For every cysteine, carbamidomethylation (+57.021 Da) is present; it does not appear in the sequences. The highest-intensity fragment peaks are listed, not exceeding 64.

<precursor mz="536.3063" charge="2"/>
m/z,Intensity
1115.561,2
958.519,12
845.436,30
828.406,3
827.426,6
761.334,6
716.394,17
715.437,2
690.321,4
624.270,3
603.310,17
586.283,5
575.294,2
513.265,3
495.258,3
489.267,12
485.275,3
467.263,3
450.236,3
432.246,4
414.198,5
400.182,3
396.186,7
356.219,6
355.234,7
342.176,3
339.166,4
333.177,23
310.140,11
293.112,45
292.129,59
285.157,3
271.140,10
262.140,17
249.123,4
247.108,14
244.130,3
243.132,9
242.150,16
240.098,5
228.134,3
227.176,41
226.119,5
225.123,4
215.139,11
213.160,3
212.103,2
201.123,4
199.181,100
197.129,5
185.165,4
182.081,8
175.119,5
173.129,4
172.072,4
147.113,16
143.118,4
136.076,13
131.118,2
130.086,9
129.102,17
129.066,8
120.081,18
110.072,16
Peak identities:
y1+ +K: 147.11
y2+ +D: 262.14
y3+ +A: 333.18
y4+ +V: 432.25
y5+ +G: 489.27
y6+ +N: 603.31
y7+ +I: 716.39
y8+ +E: 845.44
y9+ +L: 958.52
b2+ +IL: 227.18
b3+ +E: 356.22
y1-H2O+: 129.10
y1-NH3+: 130.09
y2-H2O+: 244.13
y6-NH3+: 586.28
y8-H2O+: 827.43
y8-NH3+: 828.41
a2+: 199.18
int NG: 172.07
int LE-CO: 215.14
int LE-H2O: 225.12
int IN: 228.13
int LE: 243.13
int NGV: 271.14
int ING: 285.16
int NGVA: 342.18
int EING: 414.20
Candidates, best first: {"ILEINGVADK": "very strong"}
Molecular formula: C47H82N12O16
Calculated mass: 1070.5972 Da
Precursor mass error: +0.8 ppm
Share of listed intensity explained: 56%
Measured neutral mass: 1070.598 Da

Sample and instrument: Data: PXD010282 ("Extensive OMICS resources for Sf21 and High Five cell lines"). The study's record names Spodoptera frugiperda and Trichoplusia ni. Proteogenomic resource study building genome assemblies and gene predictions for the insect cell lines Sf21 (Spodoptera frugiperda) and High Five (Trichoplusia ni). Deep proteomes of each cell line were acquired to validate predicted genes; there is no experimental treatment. Experimental condition: strain: Sf21; material: cells; extract: tryptic peptides, high pH reversed-phase prefractionated; method: MaxQuant Andromeda peak list, HCD FTMS. Peptides were produced with trypsin as the protease. Note that fragments of known charge are reported as if singly charged.